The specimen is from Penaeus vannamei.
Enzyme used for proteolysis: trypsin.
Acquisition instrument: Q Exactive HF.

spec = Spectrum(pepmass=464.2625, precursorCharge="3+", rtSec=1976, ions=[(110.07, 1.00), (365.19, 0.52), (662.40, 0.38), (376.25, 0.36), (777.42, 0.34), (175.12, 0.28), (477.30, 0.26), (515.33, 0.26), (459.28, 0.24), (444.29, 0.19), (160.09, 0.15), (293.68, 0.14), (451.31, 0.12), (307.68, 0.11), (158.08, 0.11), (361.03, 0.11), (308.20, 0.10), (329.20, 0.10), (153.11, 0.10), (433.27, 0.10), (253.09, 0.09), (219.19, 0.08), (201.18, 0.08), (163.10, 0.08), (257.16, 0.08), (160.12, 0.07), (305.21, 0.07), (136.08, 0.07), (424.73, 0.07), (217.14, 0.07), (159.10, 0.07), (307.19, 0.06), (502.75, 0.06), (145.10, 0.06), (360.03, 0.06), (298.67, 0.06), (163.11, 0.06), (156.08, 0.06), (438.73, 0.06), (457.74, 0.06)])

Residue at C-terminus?
R = arginine.

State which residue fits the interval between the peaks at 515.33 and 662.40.
That is a gap of 147.07, so it matches phenylalanine (F) (residue mass 147.07).

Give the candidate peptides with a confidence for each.
1) [iTRAQ8plex]-ATHDFAGLVR (high, 99%)

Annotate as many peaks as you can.
175.12 (y1 +R), 444.29 (y4 +GLV), 515.33 (y5 +A), 662.40 (y6 +F), 777.42 (y7 +D), 457.74 (y8^2 +H), 376.25 (b1 +[iTRAQ8plex]-A), 477.30 (b2 +T), 307.68 (b3^2 +H), 365.19 (b4^2 +D), 438.73 (b5^2 +F), 502.75 (b7^2 +AG), 257.16 (y2-NH3), 459.28 (b2-H2O), 298.67 (b3-H2O^2), 253.09 (internal HD), 110.07 (imm(H))

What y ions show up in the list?
y1, y4, y5, y6, y7 and y8.

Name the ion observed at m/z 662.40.
m/z 662.40 is due to y6, that is, the last 6 residues (FAGLVR), charge 1+.